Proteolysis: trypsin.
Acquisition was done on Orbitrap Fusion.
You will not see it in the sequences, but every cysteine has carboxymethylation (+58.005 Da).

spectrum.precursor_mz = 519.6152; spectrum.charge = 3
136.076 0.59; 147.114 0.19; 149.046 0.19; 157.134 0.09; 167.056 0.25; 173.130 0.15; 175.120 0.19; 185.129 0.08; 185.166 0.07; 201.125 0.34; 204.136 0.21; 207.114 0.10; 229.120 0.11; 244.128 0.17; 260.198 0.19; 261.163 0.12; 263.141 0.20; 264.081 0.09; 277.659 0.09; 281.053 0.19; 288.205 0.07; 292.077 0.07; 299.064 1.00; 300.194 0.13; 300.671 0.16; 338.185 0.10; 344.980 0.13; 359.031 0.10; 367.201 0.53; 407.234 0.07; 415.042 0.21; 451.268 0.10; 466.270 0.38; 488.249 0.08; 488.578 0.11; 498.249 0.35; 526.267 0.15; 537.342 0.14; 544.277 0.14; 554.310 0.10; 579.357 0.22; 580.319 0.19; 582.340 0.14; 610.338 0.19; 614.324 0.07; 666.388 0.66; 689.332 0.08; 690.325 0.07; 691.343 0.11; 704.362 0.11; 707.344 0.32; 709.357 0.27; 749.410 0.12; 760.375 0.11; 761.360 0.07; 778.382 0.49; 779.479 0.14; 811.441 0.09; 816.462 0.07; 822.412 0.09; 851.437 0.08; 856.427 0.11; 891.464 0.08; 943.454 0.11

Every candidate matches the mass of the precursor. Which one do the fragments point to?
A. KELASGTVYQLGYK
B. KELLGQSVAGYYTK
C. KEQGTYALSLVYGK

C (KEQGTYALSLVYGK).

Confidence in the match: 0.99
Peak identities: [(136.076, "imm Y"), (147.114, "y1"), (204.136, "y2"), (300.194, "internal SLV"), (367.201, "y3"), (466.270, "y4"), (526.267, "b5-H2O"), (544.277, "b5"), (579.357, "y5"), (666.388, "y6"), (689.332, "b6-H2O"), (690.325, "b6-NH3"), (707.344, "b6"), (760.375, "b7-H2O"), (761.360, "b7-NH3"), (778.382, "b7"), (779.479, "y7"), (891.464, "b8")]